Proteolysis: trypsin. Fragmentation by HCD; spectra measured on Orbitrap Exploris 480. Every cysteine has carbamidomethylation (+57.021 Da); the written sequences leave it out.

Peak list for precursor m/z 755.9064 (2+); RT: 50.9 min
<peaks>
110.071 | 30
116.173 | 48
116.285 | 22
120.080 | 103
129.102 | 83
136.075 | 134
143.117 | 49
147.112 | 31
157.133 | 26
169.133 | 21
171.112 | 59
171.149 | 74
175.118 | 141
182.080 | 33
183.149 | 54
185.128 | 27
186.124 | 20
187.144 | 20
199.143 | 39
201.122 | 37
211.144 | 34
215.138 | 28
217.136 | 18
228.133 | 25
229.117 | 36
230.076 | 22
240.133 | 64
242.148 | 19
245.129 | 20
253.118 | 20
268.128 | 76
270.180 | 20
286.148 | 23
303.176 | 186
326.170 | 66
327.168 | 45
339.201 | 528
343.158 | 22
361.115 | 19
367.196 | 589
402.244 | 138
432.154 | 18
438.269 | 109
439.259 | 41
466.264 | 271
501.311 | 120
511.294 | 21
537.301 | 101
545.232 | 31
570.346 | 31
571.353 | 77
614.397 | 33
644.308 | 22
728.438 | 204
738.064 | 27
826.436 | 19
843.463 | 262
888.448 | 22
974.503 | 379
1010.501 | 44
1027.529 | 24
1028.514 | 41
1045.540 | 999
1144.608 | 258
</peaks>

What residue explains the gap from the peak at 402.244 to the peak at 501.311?
Spacing 99.067 -> valine (V), residue mass 99.068.

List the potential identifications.
[Gln->pyro-Glu]-QGVVVAMDNIVVGAR
Match confidence: firm

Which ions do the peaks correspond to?
143.117 int VA-CO | 171.112 int VA | 171.149 int VV-CO | 175.118 y1 | 199.143 int VV | 228.133 int NI | 230.076 int DN | 240.133 a3 | 268.128 b3 | 270.180 int VVA | 286.148 y3-NH3 | 303.176 y3 | 339.201 a4 | 343.158 int DNI | 361.115 int MDN | 367.196 b4 | 402.244 y4 | 432.154 int AMDN | 438.269 a5 | 466.264 b5 | 501.311 y5 | 537.301 b6 | 614.397 y6 | 728.438 y7 | 826.436 y8-NH3 | 843.463 y8 | 974.503 y9 | 1010.501 b10 | 1027.529 y10-H2O | 1028.514 y10-NH3 | 1045.540 y10 | 1144.608 y11

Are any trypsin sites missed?
No, none.

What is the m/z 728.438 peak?
The m/z 728.438 peak is y7, meaning the last 7 residues (NIVVGAR), charge 1+.